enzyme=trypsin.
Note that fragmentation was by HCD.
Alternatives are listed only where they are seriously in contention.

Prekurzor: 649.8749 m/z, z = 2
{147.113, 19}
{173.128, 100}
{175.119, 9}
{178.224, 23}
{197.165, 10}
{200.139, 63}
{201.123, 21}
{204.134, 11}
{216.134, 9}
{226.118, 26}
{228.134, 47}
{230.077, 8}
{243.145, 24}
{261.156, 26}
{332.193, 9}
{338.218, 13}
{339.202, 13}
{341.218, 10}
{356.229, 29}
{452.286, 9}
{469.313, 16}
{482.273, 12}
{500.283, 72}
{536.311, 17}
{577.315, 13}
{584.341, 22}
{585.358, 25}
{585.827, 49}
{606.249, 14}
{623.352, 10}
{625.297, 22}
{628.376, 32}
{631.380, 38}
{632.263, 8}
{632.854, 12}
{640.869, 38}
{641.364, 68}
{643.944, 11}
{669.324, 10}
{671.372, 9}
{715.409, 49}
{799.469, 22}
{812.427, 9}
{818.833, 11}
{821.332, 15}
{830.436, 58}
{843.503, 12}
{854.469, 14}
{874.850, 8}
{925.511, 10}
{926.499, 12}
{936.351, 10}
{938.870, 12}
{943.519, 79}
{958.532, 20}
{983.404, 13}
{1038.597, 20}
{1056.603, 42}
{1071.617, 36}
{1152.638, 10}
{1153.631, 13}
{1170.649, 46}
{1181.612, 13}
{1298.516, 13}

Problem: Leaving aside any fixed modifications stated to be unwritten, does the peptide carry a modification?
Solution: No modifications to list.

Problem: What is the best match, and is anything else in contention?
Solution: KNILDSKPAANK [0.99]

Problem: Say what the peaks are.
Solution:
147.113 → y1
261.156 → y2
332.193 → y3
500.283 → y5
628.376 → y6
715.409 → y7
830.436 → y8
943.519 → y9
1056.603 → y10
1170.649 → y11
585.827 → y11++
243.145 → b2
356.229 → b3
469.313 → b4
584.341 → b5
671.372 → b6
799.469 → b7
1038.597 → b10
1152.638 → b11
812.427 → y8-H2O
925.511 → y9-H2O
926.499 → y9-NH3
1153.631 → y11-NH3
577.315 → y11-NH3++
226.118 → b2-NH3
338.218 → b3-H2O
339.202 → b3-NH3
452.286 → b4-NH3
640.869 → p-H2O++
641.364 → p-NH3++
200.139 → internal-NI-CO
216.134 → internal-SK
228.134 → internal-NI
341.218 → internal-NIL

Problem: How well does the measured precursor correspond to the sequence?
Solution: The error is -0.1 ppm relative to the theoretical m/z of 649.8750.

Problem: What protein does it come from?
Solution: Coronin-1C (Coro1c, Q9WUM4), residues 407 to 418.

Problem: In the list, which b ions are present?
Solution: b2, b3, b4, b5, b6, b7, b10 and b11.